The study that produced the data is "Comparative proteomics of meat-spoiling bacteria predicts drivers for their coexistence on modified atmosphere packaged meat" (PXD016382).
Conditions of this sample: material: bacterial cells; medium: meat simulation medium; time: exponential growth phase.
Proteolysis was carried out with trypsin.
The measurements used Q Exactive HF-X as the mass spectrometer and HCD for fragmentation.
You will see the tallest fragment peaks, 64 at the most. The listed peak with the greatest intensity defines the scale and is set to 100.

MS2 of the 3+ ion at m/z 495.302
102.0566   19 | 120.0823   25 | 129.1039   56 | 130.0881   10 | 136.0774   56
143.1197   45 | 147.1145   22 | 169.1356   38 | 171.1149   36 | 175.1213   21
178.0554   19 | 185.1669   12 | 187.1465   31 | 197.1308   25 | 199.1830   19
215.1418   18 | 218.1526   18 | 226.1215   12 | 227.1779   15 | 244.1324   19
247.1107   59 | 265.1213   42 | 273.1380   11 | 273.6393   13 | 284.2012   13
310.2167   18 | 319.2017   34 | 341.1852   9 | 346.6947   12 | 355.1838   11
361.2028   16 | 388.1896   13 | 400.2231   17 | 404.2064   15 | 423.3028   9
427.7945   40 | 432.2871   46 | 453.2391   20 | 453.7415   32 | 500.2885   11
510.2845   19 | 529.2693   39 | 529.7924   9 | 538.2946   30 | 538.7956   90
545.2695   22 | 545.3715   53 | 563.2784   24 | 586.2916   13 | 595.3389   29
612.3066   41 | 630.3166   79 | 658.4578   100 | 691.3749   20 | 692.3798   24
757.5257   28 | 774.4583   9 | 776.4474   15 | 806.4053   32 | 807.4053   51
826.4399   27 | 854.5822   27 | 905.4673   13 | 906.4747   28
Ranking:
1) KN[+0.9840]GVETPVLILTAK | 98%
Modified residues: deamidation on N2
Monoisotopic mass: 1482.8657 Da
Backbone bonds with an ion: 11 of 13
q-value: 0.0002
Protein match: Response regulator transcription factor (KII88_08830, A0AB35G0X4)
Order not fixed by the main ion series: K1-N2, G3-V4
Ion assignments:
102.0566 → immonium E
129.1039 → y1-H2O
130.0881 → y1-NH3
147.1145 → y1
218.1526 → y2
226.1215 → b2-H2O
244.1324 → b2
310.2167 → internal PVL
319.2017 → y3
355.1838 → b7-H2O++
400.2231 → b4
423.3028 → internal PVLI
427.7945 → y8++
432.2871 → y4
529.2693 → b5
545.3715 → y5
612.3066 → b6-H2O
630.3166 → b6
658.4578 → y6
757.5257 → y7
826.4399 → b8
854.5822 → y8